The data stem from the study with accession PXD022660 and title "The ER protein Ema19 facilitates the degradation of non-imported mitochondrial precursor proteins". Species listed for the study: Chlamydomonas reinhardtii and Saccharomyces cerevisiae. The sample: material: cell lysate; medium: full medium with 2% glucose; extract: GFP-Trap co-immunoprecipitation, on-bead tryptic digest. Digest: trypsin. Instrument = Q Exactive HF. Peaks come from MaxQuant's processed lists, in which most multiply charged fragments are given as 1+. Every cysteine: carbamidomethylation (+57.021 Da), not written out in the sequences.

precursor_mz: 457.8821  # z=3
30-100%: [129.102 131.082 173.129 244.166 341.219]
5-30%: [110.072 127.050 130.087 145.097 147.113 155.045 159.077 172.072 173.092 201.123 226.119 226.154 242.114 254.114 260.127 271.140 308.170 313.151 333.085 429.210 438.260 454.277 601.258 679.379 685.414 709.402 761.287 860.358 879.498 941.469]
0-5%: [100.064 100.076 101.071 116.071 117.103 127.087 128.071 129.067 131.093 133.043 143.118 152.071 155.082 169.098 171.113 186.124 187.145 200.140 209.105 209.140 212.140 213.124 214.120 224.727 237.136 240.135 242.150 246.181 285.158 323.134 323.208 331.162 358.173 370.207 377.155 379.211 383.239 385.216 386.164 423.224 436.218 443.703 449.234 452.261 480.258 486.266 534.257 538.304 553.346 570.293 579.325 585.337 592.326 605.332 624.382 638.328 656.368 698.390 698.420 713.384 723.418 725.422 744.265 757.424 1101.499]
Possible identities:
1. GNVCGDAKNDPPK (confident, 99%)
Error: -0.3 ppm
Intensity explained: 42%
Backbone bonds with an ion: 9 of 12
Organism: Saccharomyces cerevisiae
Measured neutral mass: 1370.624 Da
Stretches of unproven order: G1-N2, G5-D6, N9-D10
Peak annotations: y1 = 147.113, y2 = 244.166, y3 = 341.219, y3^2 = 171.113, y5 = 570.293, y6 = 698.390, y7^2 = 385.216, y9 = 941.469, y10 = 1101.499, b2 = 172.072, b3 = 271.140, y1-18 = 129.102, y1-17 = 130.087, y2-18 = 226.154, y3-18 = 323.208, b2-17 = 155.045, b3-17 = 254.114, internal-CGD = 333.085, internal-KND = 358.173, internal-DAKN = 429.210, imm(C(cam)) = 133.043